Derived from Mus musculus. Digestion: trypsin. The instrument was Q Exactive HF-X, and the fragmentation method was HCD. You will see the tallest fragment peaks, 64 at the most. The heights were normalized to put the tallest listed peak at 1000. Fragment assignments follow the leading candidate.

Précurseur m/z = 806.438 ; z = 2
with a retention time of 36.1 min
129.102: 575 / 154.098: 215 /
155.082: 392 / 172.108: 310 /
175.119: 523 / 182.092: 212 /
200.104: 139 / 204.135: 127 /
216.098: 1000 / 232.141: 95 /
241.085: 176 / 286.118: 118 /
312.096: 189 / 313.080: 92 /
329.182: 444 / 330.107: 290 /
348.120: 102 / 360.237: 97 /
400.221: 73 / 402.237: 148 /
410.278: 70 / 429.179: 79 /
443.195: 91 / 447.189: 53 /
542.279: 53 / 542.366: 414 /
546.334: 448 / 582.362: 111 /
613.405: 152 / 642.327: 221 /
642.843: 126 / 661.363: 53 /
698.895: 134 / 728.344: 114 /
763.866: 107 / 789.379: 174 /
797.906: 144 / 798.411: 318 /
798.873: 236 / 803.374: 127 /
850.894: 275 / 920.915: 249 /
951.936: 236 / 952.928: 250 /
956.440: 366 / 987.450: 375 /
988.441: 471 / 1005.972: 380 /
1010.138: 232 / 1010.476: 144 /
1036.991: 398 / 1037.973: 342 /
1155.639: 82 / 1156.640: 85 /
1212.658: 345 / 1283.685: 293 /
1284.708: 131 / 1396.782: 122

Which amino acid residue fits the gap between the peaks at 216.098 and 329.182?
Taking the difference yields 113.084, in agreement with leucine or isoleucine (L/I), residue mass 113.084.

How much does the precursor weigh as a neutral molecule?
Neutral mass: 1610.861 Da; formula: (m/z − 1.00728) × 2.

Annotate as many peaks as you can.
204.135 -> y2 +GK, 542.366 -> y5 +PLK, 613.405 -> y6 +A, 1155.639 -> y12, 1212.658 -> y13 +G, 1283.685 -> y14 +A, 1396.782 -> y15 +L, 698.895 -> y15^2+, 216.098 -> b2 +SQ, 329.182 -> b3 +L, 400.221 -> b4 +A, 642.327 -> b8, 129.102 -> y1-18, 410.278 -> int(APLK), 1156.640 -> y12 isotope

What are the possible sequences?
SQLAGGGAEEVAPLKGK
Confidence: very strong, 99%

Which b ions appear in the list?
b2, b3, b4 and b8.

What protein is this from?
Protein KHNYN (Khnyn, Q80U38), residues 285 to 301.

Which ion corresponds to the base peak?
The m/z 216.098 peak is b2, meaning the first 2 residues (SQ), charge 1+.